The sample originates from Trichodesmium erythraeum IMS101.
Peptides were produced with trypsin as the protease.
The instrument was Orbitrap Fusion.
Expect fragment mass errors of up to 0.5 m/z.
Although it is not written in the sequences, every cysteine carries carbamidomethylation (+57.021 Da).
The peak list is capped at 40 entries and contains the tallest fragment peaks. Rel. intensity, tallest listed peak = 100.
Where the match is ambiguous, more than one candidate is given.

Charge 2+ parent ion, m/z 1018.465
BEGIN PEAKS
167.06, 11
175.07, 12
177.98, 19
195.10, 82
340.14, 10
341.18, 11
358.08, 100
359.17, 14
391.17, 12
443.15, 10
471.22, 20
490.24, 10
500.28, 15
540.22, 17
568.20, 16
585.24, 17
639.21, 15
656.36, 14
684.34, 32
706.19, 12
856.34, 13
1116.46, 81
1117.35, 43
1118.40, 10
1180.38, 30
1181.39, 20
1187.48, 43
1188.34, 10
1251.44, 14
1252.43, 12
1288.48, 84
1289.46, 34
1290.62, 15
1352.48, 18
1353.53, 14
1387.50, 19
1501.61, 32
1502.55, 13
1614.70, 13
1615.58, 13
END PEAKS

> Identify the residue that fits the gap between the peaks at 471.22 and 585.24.
The gap is 114.02, which matches asparagine (N), residue mass 114.04.

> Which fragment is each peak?
175.07 y1, 1180.38 y9, 1251.44 y10, 1352.48 y11, 195.10 b2, 358.08 b3, 471.22 b4, 585.24 b5, 684.34 b6, 856.34 b8, 177.98 b2-NH3, 340.14 b3-H2O, 568.20 b5-NH3, 167.06 a2, 443.15 a4, 656.36 a6, 359.17 b3 isotope, 1181.39 y9 isotope, 1252.43 y10 isotope, 1353.53 y11 isotope

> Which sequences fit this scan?
GHYLNVTAPTCEEM[+15.9949]LER, near certain

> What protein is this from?
Ribulose bisphosphate carboxylase large chain (cbbL, Q10WH6), residues 238 to 254 (other genes whose proteins hold it: 1).

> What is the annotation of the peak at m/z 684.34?
m/z: 684.34 | Ion: b6 | Description: the first 6 residues (GHYLNV), charge 1+

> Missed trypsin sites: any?
There are none.

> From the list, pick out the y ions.
y1, y9, y10 and y11.